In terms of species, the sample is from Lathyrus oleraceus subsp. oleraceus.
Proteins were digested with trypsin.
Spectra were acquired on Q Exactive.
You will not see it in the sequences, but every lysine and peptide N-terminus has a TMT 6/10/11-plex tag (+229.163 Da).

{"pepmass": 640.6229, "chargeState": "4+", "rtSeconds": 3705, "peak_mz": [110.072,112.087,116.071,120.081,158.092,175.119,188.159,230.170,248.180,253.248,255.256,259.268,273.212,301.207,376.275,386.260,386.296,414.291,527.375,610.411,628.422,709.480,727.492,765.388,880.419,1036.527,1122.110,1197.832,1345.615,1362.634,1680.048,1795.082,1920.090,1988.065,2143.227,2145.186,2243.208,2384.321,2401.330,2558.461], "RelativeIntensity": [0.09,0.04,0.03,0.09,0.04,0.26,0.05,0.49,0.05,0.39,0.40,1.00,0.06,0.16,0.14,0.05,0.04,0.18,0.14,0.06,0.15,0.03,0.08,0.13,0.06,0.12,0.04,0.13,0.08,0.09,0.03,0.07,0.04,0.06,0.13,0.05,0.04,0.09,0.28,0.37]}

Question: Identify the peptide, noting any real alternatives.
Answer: AILTVLKPNDRDSFNLER
Confidence: confident, 99%
Competing matches: none in contention

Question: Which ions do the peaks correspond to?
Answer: 112.087 = imm. R-NH3, 120.081 = imm. F, 158.092 = y1-NH3, 175.119 = y1, 230.170 = whole tag, 273.212 = a1, 301.207 = b1, 386.296 = a2, 414.291 = b2, 527.375 = b3, 610.411 = b4-H2O, 628.422 = b4, 709.480 = b5-H2O, 727.492 = b5, 765.388 = y6, 880.419 = y7, 1197.832 = b7, 1345.615 = y11-NH3, 1362.634 = y11, 1680.048 = b11, 1795.082 = b12, 2143.227 = b15

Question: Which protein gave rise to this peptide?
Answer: Cupin type-1 domain-containing protein (KIW84_050650, A0A9D5AEW2, Pisum sativum), residues 104 to 121 (other genes whose proteins hold it: 1).

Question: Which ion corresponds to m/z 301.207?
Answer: m/z 301.207 is b1: the first residue (A), charge 1+.

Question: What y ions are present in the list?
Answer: y1, y6, y7 and y11.